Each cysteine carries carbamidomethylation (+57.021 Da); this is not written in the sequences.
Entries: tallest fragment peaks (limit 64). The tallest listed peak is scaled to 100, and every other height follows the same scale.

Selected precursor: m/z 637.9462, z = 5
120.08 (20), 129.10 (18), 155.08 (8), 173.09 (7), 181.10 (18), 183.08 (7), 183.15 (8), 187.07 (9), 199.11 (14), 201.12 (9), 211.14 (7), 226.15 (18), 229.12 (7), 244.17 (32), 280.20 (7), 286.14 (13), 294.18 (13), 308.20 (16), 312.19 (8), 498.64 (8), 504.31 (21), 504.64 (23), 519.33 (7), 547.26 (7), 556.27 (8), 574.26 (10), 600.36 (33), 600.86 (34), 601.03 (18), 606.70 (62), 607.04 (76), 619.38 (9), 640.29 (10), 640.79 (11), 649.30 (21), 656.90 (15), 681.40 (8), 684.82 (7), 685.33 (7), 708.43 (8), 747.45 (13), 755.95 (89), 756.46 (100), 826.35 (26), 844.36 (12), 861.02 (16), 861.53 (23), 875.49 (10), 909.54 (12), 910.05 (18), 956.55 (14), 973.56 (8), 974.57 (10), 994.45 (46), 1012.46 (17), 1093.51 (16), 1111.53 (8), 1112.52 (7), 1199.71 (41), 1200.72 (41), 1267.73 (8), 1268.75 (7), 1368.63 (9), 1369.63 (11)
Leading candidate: EAEMVHFPAVEGAPPLPTIPKVEQVFKPK
Certainty: very high, 99%
Other candidates: none in contention
Elemental formula: C149H233N35O40S
Theoretical neutral mass: 3184.6995 Da
Precursor error: -1.5 ppm
Explained intensity: 92%
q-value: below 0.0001
Observed mass: 3184.695 Da
Ions assigned:
- immonium F, 120.08
- y1-H2O, 129.10
- a2, 173.09
- internal PT-H2O, 181.10
- b2-H2O, 183.08
- internal PL-CO, 183.15
- internal EG, 187.07
- internal PT, 199.11
- internal VE-CO, 201.12
- internal PL, 211.14
- y2-H2O, 226.15
- internal VE, 229.12
- y2, 244.17
- internal VEG, 286.14
- internal LPT-H2O, 294.18
- internal PPL, 308.20
- internal LPT, 312.19
- y13+++, 504.31
- y13+++ 13C, 504.64
- y4, 519.33
- b10-H2O++, 547.26
- b10++, 556.27
- y10++, 600.36
- y10++ 13C, 600.86
- y16+++, 606.70
- y16+++ 13C, 607.04
- internal PPLPTI, 619.38
- b12-H2O++, 640.29
- b12-H2O++ 13C, 640.79
- b12++, 649.30
- y11++, 656.90
- internal PKVEQV, 681.40
- b13++, 684.82
- y13-NH3++, 747.45
- y13++, 755.95
- y13++ 13C, 756.46
- b7-H2O, 826.35
- b7, 844.36
- y15++, 861.02
- y15++ 13C, 861.53
- y7, 875.49
- y16++, 909.54
- y16++ 13C, 910.05
- y8-H2O, 956.55
- y8, 974.57
- b9-H2O, 994.45
- b9, 1012.46
- b10-H2O, 1093.51
- b10, 1111.53
- y10, 1199.71
- y10 13C, 1200.72
- b13, 1368.63
- b13 13C, 1369.63

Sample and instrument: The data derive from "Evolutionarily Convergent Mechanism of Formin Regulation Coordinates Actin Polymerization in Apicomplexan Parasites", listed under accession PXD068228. organism=Toxoplasma gondii ME49. Recorded for this sample: strain: ME49; extract: in-gel tryptic digest. Proteins were subjected to digestion with trypsin. The data come from Orbitrap Eclipse.